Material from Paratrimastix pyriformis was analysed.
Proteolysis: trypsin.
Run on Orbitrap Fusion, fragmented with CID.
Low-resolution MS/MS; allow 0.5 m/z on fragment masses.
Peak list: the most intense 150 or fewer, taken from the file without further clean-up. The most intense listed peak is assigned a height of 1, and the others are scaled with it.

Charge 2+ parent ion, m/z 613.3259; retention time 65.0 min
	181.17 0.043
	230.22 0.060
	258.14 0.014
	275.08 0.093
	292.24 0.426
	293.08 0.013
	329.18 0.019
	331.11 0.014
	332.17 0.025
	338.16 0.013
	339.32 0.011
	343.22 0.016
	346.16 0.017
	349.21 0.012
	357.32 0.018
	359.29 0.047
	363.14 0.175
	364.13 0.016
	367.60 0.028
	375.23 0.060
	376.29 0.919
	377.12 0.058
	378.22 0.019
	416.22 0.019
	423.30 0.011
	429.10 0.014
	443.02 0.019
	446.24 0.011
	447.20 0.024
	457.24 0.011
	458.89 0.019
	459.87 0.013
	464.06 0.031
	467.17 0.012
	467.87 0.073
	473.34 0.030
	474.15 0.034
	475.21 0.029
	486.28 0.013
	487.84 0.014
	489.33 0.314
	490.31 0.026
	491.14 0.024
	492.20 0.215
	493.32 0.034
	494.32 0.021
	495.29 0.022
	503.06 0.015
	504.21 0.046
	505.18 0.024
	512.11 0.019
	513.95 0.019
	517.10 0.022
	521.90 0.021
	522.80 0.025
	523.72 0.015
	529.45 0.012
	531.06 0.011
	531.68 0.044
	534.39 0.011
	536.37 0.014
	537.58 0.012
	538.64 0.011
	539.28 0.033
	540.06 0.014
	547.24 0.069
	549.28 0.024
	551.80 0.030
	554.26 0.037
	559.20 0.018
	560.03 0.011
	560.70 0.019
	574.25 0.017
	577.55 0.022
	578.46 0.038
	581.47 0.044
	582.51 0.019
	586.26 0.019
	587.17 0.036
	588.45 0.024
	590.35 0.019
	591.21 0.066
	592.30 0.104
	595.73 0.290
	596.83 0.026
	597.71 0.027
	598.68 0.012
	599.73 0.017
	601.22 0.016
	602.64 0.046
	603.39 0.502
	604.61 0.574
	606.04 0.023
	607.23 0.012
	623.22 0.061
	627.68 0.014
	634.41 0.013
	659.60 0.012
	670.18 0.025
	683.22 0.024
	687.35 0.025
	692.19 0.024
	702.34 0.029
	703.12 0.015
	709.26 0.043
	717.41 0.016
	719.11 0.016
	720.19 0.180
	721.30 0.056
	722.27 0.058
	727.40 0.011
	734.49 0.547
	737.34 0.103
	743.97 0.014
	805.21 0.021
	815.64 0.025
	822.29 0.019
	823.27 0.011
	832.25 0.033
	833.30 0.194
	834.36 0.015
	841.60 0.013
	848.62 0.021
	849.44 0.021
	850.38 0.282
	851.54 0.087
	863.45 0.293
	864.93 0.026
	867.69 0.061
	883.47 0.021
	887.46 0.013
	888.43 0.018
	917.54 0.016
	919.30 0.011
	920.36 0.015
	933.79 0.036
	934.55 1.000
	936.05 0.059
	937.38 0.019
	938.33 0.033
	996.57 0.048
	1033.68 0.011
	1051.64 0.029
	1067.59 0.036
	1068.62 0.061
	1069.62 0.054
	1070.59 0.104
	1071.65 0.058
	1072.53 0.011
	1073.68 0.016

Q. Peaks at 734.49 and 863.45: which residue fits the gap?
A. The observed gap, 128.96, agrees with the residue mass of glutamate (E), 129.04.

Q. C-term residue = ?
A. K (lysine).

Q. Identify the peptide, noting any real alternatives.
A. {"YQAEMNLK[TMT6plex]": 0.99}

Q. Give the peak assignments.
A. 275.08 b2-NH3 | 292.24 b2 | 359.29 y1-NH3 | 363.14 b3 | 364.13 b3+i | 376.29 y1 | 377.12 y1+i | 474.15 b4-H2O | 489.33 y2 | 490.31 y2+i | 492.20 b4 | 493.32 b4+i | 603.39 y3 | 604.61 precursor-H2O²⁺ | 623.22 b5 | 709.26 a6 | 720.19 b6-NH3 | 721.30 b6-NH3+i | 734.49 y4 | 737.34 b6 | 833.30 b7-NH3 | 834.36 b7-NH3+i | 850.38 b7 | 851.54 b7+i | 863.45 y5 | 934.55 y6

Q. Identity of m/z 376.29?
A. mz=376.29; ion=y1; description=the last residue (K), charge 1+